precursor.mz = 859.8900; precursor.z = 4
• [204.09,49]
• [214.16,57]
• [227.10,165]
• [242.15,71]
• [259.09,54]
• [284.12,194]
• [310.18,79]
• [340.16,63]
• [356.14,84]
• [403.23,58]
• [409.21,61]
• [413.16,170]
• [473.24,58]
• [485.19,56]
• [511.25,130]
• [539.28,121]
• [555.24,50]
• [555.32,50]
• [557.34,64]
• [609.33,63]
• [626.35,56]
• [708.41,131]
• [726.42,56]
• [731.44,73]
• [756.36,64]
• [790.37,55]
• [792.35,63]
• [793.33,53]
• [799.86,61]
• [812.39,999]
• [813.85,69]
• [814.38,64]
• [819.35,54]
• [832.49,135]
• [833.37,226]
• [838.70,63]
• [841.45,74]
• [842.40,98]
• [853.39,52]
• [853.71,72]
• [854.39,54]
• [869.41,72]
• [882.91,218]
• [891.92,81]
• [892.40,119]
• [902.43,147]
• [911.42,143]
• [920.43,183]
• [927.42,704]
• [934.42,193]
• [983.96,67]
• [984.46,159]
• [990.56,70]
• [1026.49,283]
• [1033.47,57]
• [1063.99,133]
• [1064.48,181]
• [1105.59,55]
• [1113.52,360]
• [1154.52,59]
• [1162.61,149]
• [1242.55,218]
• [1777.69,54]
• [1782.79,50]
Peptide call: QLSQATAAATNHTTDN(deam)GVGPEEESVDPNQYYK
Conf.: 0.75
Other contenders: QLSQATAAATN(deam)HTTDNGVGPEEESVDPNQYYK [0.10]; something else [0.15]
Too few site-determining ions to place the modification firmly.
Protein: Lysine--tRNA ligase (KARS1, Q15046)
Residues: 47-78
Species: Homo sapiens
Precursor neutral mass: 3435.531 Da
Matched peaks, taking the likeliest candidate: 214.16 a2, 227.10 internal PE, 242.15 b2, 259.09 internal EE, 284.12 internal GPE, 310.18 y2, 340.16 internal HTT, 356.14 internal PEE, 413.16 internal GPEE, 473.24 y3, 485.19 internal PEEE, 511.25 b5-NH3, 756.36 b15++, 812.39 y6, 819.35 y14-NH3++, 833.37 b17-H2O++, 882.91 b18-H2O++, 891.92 b18++, 911.42 b19-H2O++, 920.43 b19++, 927.42 y7, 1026.49 y8, 1033.47 b21++, 1113.52 y9, 1242.55 y10

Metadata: Source organism: Homo sapiens. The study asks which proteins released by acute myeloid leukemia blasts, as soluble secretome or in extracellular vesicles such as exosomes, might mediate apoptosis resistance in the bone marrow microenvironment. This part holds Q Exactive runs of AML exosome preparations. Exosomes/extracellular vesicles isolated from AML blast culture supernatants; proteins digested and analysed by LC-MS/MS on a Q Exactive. Sample details: material: exosomes (extracellular vesicles) from AML blasts; clinical group: acute myeloid leukemia; method: LC-MS/MS, Q Exactive. Digestion enzyme: trypsin. The technique used to fragment the peptides was HCD.